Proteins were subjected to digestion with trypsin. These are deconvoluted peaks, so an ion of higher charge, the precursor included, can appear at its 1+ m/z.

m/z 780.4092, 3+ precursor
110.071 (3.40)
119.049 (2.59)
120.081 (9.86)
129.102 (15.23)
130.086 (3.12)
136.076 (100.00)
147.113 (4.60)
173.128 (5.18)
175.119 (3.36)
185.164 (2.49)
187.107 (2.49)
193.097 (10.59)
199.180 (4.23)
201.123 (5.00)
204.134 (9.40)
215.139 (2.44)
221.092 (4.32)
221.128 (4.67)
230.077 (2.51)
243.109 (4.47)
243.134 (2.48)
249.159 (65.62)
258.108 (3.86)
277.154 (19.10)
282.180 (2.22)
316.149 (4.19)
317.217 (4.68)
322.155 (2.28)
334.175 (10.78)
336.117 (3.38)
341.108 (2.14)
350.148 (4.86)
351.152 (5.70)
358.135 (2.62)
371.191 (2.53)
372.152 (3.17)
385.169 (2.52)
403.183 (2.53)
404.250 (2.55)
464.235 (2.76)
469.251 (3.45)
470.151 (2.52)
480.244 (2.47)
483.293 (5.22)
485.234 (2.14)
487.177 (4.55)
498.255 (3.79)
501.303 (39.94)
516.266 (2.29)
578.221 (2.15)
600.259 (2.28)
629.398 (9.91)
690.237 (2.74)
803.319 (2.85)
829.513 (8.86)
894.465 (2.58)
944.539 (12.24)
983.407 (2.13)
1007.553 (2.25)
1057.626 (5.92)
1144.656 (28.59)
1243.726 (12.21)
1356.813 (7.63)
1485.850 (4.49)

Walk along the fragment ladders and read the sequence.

Converting the precursor at m/z 780.4092 (3+) to neutral mass gives 2338.206 Da.

Reading from the C-terminal end, the y series starts at water plus a proton (19.018):
y1 147.113: +128.095 = K
y2 204.134: +57.021 = G
y3 317.217: +113.083 = L/I
y4 404.250: +87.033 = S
y5 501.303: +97.053 = P
y6 629.398: +128.095 = K
y8 829.513: +200.115 = a gap that fits L/I + S, or T + V (order open)
y9 944.539: +115.026 = D
y10 1057.626: +113.087 = L/I
y11 1144.656: +87.030 = S
y12 1243.726: +99.070 = V
y13 1356.813: +113.087 = L/I
y14 1485.850: +129.037 = E
Spacing between the final y ion and MH+: 853.36 = an unassigned stretch

We read the b series from the N-terminus, starting from a proton (1.007):
b2 277.154: +276.147 = a gap that fits L/I + Y (order open)
b3 334.175: +57.021 = G
b 983.407: +649.232 = an unassigned stretch

Between the cleavages of b 334.175 and y 1485.850, by the precursor mass: 520.20 = an unassigned stretch

Combined: [276.147 Da]G[520.20 Da]ELVSLD[200.115 Da]KPSLGK. These steps give only the mass of each gap. Each L may be isoleucine.

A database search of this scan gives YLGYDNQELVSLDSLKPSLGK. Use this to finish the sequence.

YL accounts for the 276.147 gap (calc. 276.147).
YDNQ accounts for the 520.20 gap (calc. 520.192).
SL accounts for the 200.115 gap (calc. 200.116).
Calculated mass 2338.206 Da; observed 2338.206 Da.

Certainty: very strong
What each peak is: 136.076: Y immonium | 249.159: a2 | 501.303: y5 | 1144.656: y11 | 277.154: b2 | 129.102: y1-H2O | 944.539: y9 | 1243.726: y12 | 334.175: b3 | 193.097: int GY-CO | 629.398: y6 | 204.134: y2 | 829.513: y8 | 1356.813: y13 | 1057.626: y10 | 483.293: y5-H2O | 173.128: int SL-CO | 201.123: int SL | 317.217: y3 | 147.113: y1 | 487.177: int DNQE | 1485.850: y14 | 243.109: int NQ | 221.092: int GY | 316.149: int SLD | 258.108: int QE | 336.117: int GYD | 372.152: int NQE | 130.086: y1-NH3 | 358.135: int DNQ | 404.250: y4 | 371.191: int QEL | 403.183: int SLDS | 230.077: int DN | 187.107: y2-NH3 | 243.134: int EL | 215.139: int EL-CO | 485.234: int NQEL | 983.407: b8